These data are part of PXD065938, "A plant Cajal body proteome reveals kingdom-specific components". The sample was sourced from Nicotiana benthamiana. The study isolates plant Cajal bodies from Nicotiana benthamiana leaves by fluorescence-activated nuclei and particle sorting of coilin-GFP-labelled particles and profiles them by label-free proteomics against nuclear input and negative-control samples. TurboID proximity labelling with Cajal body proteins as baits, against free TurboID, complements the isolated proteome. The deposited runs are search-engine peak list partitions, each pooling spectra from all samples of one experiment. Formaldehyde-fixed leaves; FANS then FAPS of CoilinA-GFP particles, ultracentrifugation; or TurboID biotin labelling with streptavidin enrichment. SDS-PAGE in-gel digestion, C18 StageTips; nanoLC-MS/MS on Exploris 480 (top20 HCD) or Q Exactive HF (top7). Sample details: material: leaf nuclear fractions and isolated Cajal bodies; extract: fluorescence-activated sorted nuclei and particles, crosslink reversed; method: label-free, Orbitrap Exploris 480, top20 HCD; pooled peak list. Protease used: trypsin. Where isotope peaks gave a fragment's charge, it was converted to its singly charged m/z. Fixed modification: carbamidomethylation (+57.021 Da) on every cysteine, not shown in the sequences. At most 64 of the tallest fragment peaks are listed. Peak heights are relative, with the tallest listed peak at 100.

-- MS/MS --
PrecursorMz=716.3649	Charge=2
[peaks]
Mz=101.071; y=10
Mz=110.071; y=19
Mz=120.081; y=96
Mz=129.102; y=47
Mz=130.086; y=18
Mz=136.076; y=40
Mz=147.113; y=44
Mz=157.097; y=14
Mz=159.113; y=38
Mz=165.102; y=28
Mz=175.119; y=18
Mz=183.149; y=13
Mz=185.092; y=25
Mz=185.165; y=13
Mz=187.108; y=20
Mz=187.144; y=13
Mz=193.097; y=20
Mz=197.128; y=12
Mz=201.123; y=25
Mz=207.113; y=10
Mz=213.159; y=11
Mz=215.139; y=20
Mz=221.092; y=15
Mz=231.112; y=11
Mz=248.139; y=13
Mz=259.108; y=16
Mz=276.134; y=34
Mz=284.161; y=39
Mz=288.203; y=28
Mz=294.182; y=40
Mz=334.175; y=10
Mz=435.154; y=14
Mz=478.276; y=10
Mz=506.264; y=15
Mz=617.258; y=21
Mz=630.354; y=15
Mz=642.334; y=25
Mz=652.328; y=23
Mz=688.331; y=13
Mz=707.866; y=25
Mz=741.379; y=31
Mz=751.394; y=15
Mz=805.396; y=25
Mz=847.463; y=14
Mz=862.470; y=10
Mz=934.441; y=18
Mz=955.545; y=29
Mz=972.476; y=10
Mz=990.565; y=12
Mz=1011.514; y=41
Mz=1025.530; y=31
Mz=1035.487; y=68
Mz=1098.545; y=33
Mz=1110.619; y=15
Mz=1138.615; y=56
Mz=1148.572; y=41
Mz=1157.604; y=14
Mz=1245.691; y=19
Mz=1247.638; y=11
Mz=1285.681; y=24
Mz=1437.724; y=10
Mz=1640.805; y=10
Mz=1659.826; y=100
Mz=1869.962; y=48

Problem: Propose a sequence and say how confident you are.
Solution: SPVITEYPWSPR
Confidence: 99%

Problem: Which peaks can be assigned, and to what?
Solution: y1 = 175.119, y5 = 642.334, y6 = 805.396, y7 = 934.441, y8 = 1035.487, y9 = 1148.572, y10 = 1247.638, b2 = 185.092, b3 = 284.161, a2 = 157.097, Y immonium = 136.076